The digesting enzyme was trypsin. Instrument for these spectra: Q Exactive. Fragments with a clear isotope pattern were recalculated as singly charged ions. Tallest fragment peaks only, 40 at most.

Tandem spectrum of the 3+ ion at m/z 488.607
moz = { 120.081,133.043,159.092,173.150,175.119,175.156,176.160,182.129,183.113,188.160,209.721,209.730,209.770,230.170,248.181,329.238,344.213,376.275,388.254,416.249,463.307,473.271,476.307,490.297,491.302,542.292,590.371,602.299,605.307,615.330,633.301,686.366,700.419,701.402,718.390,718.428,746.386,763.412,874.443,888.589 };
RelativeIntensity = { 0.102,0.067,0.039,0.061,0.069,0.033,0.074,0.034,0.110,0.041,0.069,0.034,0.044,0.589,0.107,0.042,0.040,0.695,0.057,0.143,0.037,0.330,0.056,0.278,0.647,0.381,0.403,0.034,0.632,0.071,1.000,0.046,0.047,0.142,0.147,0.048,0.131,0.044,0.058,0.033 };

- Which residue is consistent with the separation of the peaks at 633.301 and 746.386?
  With a residue mass of 113.084, leucine or isoleucine (L/I) matches the gap of 113.085.

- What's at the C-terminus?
  K = lysine.

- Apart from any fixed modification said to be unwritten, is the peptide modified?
  The answer is yes: a TMT 6/10/11-plex tag on the N-terminus, carbamidomethylation on C3 and a TMT 6/10/11-plex tag on K8.

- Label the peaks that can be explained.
  633.301 b3, 376.275 y1, 491.302 y2, 605.307 a3, 230.170 intact tag, 590.371 y3, 473.271 b2, 718.390 a4, 416.249 b1, 701.402 y4-NH3, 746.386 b4, 133.043 imm C(cam), 874.443 b5, 388.254 a1, 718.428 y4, 700.419 y4-H2O, 159.092 imm W

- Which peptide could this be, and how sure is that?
  [+229.1629]-WGC[+57.0215]IQVDK[+229.1629] (confidence 99%)

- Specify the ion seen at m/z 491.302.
  The identity of the m/z 491.302 peak is y2: the last 2 residues (DK), charge 1+.

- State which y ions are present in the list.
  y1, y2, y3 and y4.

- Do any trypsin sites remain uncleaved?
  No missed sites.